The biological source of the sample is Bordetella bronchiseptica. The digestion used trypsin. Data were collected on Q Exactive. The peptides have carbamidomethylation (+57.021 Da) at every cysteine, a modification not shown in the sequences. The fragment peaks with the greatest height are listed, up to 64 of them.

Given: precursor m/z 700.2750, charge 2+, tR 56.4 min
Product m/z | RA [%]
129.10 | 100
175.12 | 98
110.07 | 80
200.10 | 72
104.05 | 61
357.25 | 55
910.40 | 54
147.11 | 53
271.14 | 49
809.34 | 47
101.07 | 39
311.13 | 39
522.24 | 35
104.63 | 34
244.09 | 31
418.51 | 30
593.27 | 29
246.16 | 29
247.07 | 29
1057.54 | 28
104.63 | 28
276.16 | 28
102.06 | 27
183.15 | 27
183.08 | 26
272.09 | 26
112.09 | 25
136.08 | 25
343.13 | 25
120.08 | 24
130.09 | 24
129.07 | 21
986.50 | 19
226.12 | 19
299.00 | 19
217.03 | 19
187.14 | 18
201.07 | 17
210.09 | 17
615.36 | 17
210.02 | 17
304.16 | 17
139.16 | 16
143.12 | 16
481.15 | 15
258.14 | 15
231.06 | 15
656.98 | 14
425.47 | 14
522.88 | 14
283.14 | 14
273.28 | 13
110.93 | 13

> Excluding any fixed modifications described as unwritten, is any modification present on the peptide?
No modification to report.

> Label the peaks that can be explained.
ion	m/z
Q immonium	101.07
E immonium	102.06
M immonium	104.05
R-NH3 immonium	112.09
y1	175.12
b2	247.07
y2	304.16
y4	522.24
y5	593.27
y7	809.34
y8	910.40

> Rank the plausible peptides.
MDDQTSEASMER
Confidence: confident
Alternatives: -

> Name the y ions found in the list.
y1, y2, y4, y5, y7 and y8.

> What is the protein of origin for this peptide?
Sulfate adenylyltransferase subunit 2 (cysD, A0ABR4RA44), residues 284 to 295.